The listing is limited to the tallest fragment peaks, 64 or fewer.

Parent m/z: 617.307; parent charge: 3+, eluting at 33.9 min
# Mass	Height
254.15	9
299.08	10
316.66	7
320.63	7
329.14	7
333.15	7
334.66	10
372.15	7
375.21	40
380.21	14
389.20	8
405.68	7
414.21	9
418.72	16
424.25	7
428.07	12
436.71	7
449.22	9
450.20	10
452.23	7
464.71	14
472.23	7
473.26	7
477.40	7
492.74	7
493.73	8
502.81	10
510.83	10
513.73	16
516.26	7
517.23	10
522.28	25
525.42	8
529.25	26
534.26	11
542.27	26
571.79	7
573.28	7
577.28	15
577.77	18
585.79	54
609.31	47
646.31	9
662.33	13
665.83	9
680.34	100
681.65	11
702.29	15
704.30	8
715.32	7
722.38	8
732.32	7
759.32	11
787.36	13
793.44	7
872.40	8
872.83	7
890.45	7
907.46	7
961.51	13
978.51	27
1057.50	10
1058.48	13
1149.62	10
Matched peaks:
y3 375.21
b8(2+) 436.71
y4 522.28
b10(2+) 529.25
b5 542.27
b11-17(2+) 577.28
b11(2+) 585.79
y5 609.31
y12-17(2+) 646.31
y6-18 662.33
y6 680.34
b6 702.29
b7 759.32
y7 793.44
b8 872.40
y8-17 890.45
y8 907.46
y9 978.51
b10 1057.50
Rank 1: NKNNAC[+57.0215]GIANLASFPKM
Match confidence: very strong, 99%
Could also be: none
Modified residues: carbamidomethylation on C6 | Chemical formula: C78H128N24O24S2 | Calculated mass: 1848.8975 Da | Backbone bonds with an ion: 10 of 16 | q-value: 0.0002 | Source protein: Cathepsin K (CTSK, A0AC11BD06)

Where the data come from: The origin of the sample is Ovis aries. The peptides result from digestion with trypsin. The data come from timsTOF Pro.